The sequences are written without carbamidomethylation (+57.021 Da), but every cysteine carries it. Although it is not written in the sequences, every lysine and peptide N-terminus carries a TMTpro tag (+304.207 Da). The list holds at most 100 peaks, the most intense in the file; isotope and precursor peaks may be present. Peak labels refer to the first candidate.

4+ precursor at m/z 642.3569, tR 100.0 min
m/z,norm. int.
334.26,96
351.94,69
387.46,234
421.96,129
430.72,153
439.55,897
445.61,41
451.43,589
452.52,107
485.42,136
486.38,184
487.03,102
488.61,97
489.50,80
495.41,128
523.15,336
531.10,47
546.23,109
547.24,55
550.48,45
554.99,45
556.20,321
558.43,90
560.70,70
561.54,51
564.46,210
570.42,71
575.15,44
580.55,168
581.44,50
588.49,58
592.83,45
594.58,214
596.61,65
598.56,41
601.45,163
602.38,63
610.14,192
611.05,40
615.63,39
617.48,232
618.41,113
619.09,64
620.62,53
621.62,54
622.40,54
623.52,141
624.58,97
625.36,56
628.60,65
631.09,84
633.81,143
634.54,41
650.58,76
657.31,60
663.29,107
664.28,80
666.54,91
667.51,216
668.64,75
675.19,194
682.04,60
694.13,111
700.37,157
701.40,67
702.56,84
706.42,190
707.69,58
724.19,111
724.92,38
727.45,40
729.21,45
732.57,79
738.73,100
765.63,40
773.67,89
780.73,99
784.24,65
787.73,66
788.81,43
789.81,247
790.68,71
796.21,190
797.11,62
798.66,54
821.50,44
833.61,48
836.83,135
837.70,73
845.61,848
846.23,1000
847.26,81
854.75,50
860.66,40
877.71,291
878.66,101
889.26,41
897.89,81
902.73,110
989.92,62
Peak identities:
y1	451.43
y2	580.55
y3	667.51
y5	877.71
y5(2+)	439.55
y10(2+)	724.19
y11(2+)	789.81
y13(2+)	897.89
b3	588.49
b4	702.56
b5	773.67
b10(2+)	675.19
b12(2+)	796.21
b13(2+)	845.61
y4 or y11-18(2+)	780.73
y1 13C	452.52
y2 13C	581.44
y3 13C	668.64
y5 13C	878.66
Top candidate: AIVNASEMDIQNVPLSEK
Est. probability: 99%
Not ruled out: n/a
PTMs: only the fixed ones | Chemical formula: C99[13C]14H190N24[15N]4O36S | Theoretical neutral mass: 2565.3969 Da | Precursor mass error: +0.6 ppm | Share of listed intensity explained: 35% | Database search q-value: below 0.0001 | Protein's organism: Homo sapiens | Neutral mass: 2565.398 Da

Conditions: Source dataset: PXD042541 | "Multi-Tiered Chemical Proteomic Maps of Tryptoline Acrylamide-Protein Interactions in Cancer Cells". Sample origin: Homo sapiens. The study maps protein targets of stereochemically defined, alkyne-tagged tryptoline acrylamide electrophiles (stereoprobes) in human cancer cells. It combines protein-directed and cysteine-directed activity-based protein profiling of compound-treated cells. Each run appears to combine several compound treatments in one multiplexed sample. Conditions of this sample: strain: Ramos; material: cells. Protein digestion was performed with trypsin. Precursors were fragmented using CID. Expect fragment mass errors of up to 0.5 m/z.